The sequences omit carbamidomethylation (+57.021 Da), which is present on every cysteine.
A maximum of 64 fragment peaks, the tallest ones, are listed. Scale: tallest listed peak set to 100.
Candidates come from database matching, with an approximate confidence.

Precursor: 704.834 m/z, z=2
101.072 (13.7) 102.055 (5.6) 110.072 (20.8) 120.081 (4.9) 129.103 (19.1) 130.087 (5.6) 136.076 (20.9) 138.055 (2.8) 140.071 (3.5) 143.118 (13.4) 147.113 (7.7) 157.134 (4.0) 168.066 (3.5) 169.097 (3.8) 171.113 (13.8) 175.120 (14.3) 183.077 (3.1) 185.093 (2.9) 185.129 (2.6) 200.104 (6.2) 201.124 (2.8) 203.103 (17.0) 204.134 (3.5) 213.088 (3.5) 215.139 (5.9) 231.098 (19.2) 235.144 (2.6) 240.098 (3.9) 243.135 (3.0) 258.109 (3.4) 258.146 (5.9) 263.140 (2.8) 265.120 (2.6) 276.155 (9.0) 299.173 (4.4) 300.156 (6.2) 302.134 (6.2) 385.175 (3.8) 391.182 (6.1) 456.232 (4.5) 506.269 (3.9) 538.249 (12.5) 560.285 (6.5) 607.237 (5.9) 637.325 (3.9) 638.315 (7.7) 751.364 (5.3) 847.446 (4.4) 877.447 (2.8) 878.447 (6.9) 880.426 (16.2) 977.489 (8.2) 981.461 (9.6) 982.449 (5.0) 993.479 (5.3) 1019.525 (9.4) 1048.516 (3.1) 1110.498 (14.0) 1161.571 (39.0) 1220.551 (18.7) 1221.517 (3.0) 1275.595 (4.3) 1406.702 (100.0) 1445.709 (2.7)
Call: VAQETENVFDEK
Confidence in the match: very high
Lower-ranked matches: nothing close
Modified residues: none
Elemental formula: C60H93N15O24
Explained intensity: 30%
Bonds covered: 9 of 11
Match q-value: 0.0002
Neutral mass: 1407.653 Da
Annotation: 147.11 = y1 +K; 276.16 = y2 +E; 391.18 = y3 +D; 538.25 = y4 +F; 637.33 = y5 +V; 751.36 = y6 +N; 981.46 = y8 +TE; 1110.50 = y9 +E; 171.11 = b2 +VA; 299.17 = b3 +Q; 129.10 = y1-18; 130.09 = y1-17; 258.15 = y2-18; 1220.55 = y10-18; 1221.52 = y10-17; 143.12 = a2; 101.07 = Q immonium; 102.06 = E immonium; 120.08 = F immonium

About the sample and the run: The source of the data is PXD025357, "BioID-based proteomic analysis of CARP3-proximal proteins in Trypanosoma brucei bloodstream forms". The sample was sourced from Trypanosoma brucei. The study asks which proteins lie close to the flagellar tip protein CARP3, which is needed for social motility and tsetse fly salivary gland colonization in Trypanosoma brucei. Experimental condition: material: cells; time: bloodstream form. The peptides come from proteins digested with trypsin. Measured on Q Exactive. Processing: isotope clusters collapsed and converted to charge 1; other peaks left as measured.